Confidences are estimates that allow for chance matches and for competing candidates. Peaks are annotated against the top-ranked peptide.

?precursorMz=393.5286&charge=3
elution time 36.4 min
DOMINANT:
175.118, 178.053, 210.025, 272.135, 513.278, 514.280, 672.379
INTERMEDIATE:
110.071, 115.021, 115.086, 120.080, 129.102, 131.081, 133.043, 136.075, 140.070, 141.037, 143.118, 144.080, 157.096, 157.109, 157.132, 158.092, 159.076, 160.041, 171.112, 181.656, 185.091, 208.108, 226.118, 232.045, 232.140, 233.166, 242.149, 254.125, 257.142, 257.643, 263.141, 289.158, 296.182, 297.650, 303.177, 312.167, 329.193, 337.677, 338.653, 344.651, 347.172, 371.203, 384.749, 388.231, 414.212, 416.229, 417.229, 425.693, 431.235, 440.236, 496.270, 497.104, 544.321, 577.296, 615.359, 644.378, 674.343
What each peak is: 175.118 y1 +R | 440.236 y3 +QH | 577.296 y4 +H | 674.343 y5 +P | 337.677 y5++ | 157.109 y1-H2O | 158.092 y1-NH3 | 425.693 b7-NH3++ | 110.071 immonium H | 120.080 immonium F
Best candidate: IEFDPHQHR
Conf.: fairly confident, 90%
Modifications: none | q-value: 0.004 | Source protein: Carboxylic ester hydrolase (lipT, O53488) | Taxon: Mycobacterium tuberculosis | Precursor neutral mass: 1177.564 Da | Residues whose order the peaks leave open: I1-D4, Q7-H8

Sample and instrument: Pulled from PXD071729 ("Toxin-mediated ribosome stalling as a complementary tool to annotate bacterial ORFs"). Sampled organism(s): Mycobacterium tuberculosis H37Rv. Proteins were subjected to digestion with trypsin. Spectrometer: Orbitrap Eclipse.